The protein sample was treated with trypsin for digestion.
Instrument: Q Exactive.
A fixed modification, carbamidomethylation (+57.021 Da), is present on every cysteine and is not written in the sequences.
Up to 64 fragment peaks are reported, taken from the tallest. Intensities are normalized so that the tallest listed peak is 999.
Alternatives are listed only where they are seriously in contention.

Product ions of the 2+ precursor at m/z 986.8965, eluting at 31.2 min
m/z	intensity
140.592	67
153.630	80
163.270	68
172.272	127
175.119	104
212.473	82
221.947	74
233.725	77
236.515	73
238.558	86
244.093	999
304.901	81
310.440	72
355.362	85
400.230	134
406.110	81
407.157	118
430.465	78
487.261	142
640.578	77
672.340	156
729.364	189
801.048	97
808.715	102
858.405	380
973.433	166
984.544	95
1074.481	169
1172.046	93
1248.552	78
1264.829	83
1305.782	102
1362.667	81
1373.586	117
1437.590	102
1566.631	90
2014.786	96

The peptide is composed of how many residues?
It contains 18 residues.

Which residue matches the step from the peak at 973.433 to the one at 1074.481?
The residue matching the gap of 101.048 is threonine (T), residue mass 101.048.

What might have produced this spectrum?
DQYESM[+15.9949]ETDEGGQSGPAR (99%)

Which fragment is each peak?
175.119 y1, 244.093 b2, 400.230 y4, 407.157 b3, 487.261 y5, 672.340 y7, 729.364 y8, 858.405 y9, 973.433 y10, 1074.481 y11, 1373.586 y14-CH4SO, 1437.590 y14, 1566.631 y15

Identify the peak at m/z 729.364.
The signal at m/z 729.364 corresponds to y8, namely the last 8 residues (GGQSGPAR), charge 1+.

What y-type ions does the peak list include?
y1, y4, y5, y7, y8, y9, y10, y11, y14 and y15.